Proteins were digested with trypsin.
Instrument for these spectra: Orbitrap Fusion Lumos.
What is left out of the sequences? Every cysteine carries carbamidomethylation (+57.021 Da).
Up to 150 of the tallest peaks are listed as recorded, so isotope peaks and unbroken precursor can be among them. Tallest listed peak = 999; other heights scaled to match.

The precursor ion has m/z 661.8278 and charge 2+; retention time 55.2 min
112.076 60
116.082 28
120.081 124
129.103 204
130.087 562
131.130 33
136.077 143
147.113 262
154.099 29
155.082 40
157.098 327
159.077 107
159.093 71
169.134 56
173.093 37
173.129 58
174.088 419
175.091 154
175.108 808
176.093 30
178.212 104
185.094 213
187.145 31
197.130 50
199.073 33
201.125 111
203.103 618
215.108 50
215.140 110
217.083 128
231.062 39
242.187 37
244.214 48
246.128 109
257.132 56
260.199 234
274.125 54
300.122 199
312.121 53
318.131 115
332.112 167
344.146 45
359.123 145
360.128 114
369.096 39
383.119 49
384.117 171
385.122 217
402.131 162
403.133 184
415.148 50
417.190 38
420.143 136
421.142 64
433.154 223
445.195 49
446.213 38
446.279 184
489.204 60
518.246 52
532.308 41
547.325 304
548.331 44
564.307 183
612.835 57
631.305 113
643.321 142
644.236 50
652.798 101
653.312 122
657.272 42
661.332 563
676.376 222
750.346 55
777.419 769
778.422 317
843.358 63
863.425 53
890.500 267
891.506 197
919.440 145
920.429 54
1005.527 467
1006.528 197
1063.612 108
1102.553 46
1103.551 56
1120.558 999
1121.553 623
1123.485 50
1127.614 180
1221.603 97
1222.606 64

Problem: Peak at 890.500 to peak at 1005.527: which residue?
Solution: Delta = 115.027; match: aspartate (D) (residue mass 115.027).

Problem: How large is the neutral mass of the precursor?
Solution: 1321.641 Da, where the mass equals 2 times (m/z − 1.00728).

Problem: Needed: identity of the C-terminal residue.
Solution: K = lysine.

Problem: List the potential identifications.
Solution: TTDDLTETWLK [high, 99%]

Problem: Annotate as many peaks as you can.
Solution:
147.11	y1+
260.20	y2+
446.28	y3+
547.33	y4+
676.38	y5+
777.42	y6+
890.50	y7+
1005.53	y8+
1120.56	y9+
1221.60	y10+
203.10	b2+
318.13	b3+
433.15	b4+
129.10	y1-H2O+
130.09	y1-NH3+
242.19	y2-H2O+
1102.55	y9-H2O+
185.09	b2-H2O+
300.12	b3-H2O+
415.15	b4-H2O+
175.11	a2+
653.31	precursor-NH3++
187.15	internal-LT-CO
197.13	internal-LT-H2O
199.07	internal-TD-H2O
215.14	internal-LT
217.08	internal-TD
231.06	internal-DD
332.11	internal-TDD
344.15	internal-DDL
445.20	internal-TDDL
159.09	imm W
548.33	y4+ 13C
778.42	y6+ 13C
891.51	y7+ 13C
1006.53	y8+ 13C
1103.55	y9-H2O+ 13C
1121.55	y9+ 13C
1222.61	y10+ 13C

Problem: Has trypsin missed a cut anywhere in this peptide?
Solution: Missed cleavages: none.

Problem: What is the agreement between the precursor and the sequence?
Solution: Error in ppm: +0.7 (calculated m/z 661.8274).

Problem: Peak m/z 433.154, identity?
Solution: The peak at m/z 433.154 is the ion b4+, which here means the first 4 residues (TTDD), charge 1+.